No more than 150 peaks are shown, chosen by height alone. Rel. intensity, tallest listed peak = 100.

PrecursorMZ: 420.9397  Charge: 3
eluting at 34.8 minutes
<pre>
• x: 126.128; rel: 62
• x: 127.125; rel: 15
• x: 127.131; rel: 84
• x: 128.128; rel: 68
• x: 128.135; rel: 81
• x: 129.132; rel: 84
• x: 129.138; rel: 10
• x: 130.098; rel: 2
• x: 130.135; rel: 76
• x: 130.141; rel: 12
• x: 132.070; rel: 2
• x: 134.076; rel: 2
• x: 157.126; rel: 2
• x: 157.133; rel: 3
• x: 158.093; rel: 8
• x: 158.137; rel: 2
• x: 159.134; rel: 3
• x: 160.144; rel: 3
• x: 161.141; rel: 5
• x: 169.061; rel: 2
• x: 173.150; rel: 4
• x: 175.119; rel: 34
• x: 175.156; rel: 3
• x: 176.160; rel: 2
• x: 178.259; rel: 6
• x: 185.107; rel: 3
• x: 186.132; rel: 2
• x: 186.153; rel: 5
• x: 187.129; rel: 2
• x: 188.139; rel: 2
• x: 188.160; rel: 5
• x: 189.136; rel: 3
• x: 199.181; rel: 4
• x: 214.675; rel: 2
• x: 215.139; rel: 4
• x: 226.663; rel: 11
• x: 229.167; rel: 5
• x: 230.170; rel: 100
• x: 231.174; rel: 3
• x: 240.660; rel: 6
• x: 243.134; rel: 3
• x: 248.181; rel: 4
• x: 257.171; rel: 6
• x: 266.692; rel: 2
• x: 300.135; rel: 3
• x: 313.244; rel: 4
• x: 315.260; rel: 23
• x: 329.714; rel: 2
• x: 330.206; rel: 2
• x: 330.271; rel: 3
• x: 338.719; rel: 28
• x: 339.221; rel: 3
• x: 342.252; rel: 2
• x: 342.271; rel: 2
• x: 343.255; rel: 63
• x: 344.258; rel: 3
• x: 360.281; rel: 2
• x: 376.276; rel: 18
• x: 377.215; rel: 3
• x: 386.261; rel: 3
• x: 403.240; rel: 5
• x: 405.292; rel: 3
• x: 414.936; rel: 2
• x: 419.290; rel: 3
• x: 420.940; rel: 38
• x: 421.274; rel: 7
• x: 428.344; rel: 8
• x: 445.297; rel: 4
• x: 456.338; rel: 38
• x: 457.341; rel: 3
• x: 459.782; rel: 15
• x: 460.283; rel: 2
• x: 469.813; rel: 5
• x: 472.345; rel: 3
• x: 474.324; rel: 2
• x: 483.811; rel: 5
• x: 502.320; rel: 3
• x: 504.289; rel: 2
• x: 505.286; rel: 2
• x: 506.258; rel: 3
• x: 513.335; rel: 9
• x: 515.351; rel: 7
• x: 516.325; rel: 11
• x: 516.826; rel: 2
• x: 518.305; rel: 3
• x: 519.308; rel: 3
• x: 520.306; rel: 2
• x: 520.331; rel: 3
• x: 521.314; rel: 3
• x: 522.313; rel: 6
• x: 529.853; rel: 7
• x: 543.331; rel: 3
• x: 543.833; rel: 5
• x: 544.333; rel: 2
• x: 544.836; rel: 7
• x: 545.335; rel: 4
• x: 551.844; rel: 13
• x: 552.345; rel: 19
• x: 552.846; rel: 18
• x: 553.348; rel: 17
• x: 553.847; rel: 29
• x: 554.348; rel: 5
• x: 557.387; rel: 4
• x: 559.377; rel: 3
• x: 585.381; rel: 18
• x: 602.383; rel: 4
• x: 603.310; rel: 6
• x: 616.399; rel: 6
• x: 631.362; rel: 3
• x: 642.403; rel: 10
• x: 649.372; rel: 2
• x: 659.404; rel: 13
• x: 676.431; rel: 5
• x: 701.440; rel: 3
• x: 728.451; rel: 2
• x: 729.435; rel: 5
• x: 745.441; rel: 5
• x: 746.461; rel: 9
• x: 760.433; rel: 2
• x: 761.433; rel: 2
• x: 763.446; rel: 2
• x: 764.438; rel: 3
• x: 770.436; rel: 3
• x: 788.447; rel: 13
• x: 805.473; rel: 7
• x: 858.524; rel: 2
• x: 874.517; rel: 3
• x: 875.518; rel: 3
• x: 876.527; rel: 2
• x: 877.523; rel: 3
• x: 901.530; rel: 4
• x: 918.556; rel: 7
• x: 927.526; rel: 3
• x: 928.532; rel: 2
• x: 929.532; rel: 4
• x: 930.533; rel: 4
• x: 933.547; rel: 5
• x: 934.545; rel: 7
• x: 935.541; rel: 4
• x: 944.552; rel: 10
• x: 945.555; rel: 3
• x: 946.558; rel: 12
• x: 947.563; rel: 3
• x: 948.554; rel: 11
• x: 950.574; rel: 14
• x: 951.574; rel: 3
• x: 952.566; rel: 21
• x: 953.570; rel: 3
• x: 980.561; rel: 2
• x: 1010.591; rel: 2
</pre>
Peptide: (tmt)-LIEGSK(tmt)R
Match confidence: 98%
Formula: C50[13C]8H103N13[15N]2O15; Theoretical neutral mass: 1259.7967 Da; Mass error: +0.4 ppm; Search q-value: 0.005; From protein: Serine/arginine-rich splicing factor 5 (Srsf5, A0A9J7G145); Position in protein: 176-182; Taxon: Cricetulus griseus; Neutral mass: 1259.797 Da
Fragment ions:
- 126.13: reporter
- 127.13: reporter
- 127.13: reporter
- 128.13: reporter
- 128.14: reporter
- 129.13: reporter
- 129.14: reporter
- 130.14: reporter
- 130.14: reporter
- 158.09: y1-NH3+
- 175.12: y1+
- 230.17: whole tag
- 231.17: whole tag isotope
- 266.69: y2++
- 315.26: a1+
- 329.71: y4-H2O++
- 330.21: y4-NH3++
- 338.72: y4++
- 339.22: y4++ isotope
- 343.26: b1+
- 344.26: b1+ isotope
- 403.24: y5++
- 414.94: precursor-H2O+++
- 420.94: precursor+++
- 421.27: precursor+++ isotope
- 428.34: a2+
- 456.34: b2+
- 457.34: b2+ isotope
- 459.78: y6++
- 460.28: y6++ isotope
- 502.32: internal GSK(tmt)
- 515.35: y2-NH3+
- 557.39: a3+
- 585.38: b3+
- 602.38: y3-NH3+
- 631.36: internal EGSK(tmt)
- 642.40: b4+
- 659.40: y4-NH3+
- 676.43: y4+
- 701.44: a5+
- 729.44: b5+
- 788.45: y5-NH3+
- 805.47: y5+
- 901.53: y6-NH3+
- 918.56: y6+

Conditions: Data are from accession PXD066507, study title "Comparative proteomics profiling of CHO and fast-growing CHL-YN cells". Species of origin: Cricetulus griseus. Conditions of this sample: tmt channels: CHO-K1-IgG cells, CHL-YN-IgG cells, lung tissue (triplicates); fraction: 12. The digestion used trypsin. Fragment spectra were generated by HCD and measured on Orbitrap Fusion Lumos.